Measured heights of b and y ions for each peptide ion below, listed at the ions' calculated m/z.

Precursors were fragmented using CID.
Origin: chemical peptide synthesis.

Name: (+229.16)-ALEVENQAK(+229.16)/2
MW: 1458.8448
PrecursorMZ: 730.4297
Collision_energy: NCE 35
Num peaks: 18
301.207 32 b(1)
376.276 100 y(1)
414.291 30 b(2)
447.313 39 y(2)
459.266 9 y(6)^2+
543.334 93 b(3)
575.371 25 y(3)
580.330 7 y(8)^2+
642.402 43 b(4)
689.414 98 y(4)
771.445 50 b(5)
818.457 64 y(5)
885.488 23 b(6)
917.525 75 y(6)
1013.547 34 b(7)
1046.568 36 y(7)
1084.584 48 b(8)
1159.652 36 y(8)

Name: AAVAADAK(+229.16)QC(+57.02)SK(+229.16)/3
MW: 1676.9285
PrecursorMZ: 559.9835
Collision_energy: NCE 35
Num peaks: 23
232.158 1 y(2)^2+
242.150 8 b(3)
312.173 6 y(3)^2+
313.187 11 b(4)
376.276 28 y(1)
384.224 13 b(5)
463.308 48 y(2)
464.277 58 b(8)^2+
499.251 12 b(6)
528.306 100 b(9)^2+
570.288 6 b(7)
590.350 28 y(6)^2+
608.321 34 b(10)^2+
623.338 30 y(3)
647.863 68 y(7)^2+
651.837 11 b(11)^2+
683.382 37 y(8)^2+
718.900 47 y(9)^2+
751.397 38 y(4)
768.434 10 y(10)^2+
803.953 1 y(11)^2+
927.546 7 b(8)
1055.605 1 b(9)

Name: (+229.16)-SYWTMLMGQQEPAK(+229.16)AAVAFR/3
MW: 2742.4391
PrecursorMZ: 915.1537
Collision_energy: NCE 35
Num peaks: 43
317.202 16 b(1)
322.187 3 y(2)
393.224 19 y(3)
480.266 25 b(2)
492.293 12 y(4)
496.316 9 y(7)^2+
531.835 6 y(8)^2+
563.330 19 y(5)
580.361 81 y(9)^2+
634.367 44 y(6)
644.882 25 y(10)^2+
666.345 31 b(3)
708.912 25 y(11)^2+
767.393 66 b(4)
772.941 12 y(12)^2+
801.452 88 y(13)^2+
866.972 34 y(14)^2+
898.433 94 b(5)
923.514 22 y(15)^2+
989.034 41 y(16)^2+
991.625 22 y(7)
1011.517 91 b(6)
1039.558 47 y(17)^2+
1055.547 44 b(14)^2+
1062.662 22 y(8)
1091.065 16 b(15)^2+
1126.584 41 b(16)^2+
1132.598 56 y(18)^2+
1142.558 62 b(7)
1159.715 100 y(9)
1176.118 41 b(17)^2+
1199.579 28 b(8)
1211.637 34 b(18)^2+
1214.129 47 y(19)^2+
1285.171 44 b(19)^2+
1288.757 25 y(10)
1327.638 19 b(9)
1416.816 12 y(11)
1455.696 16 b(10)
1544.875 3 y(12)
1584.739 28 b(11)
1601.896 19 y(13)
1732.937 6 y(14)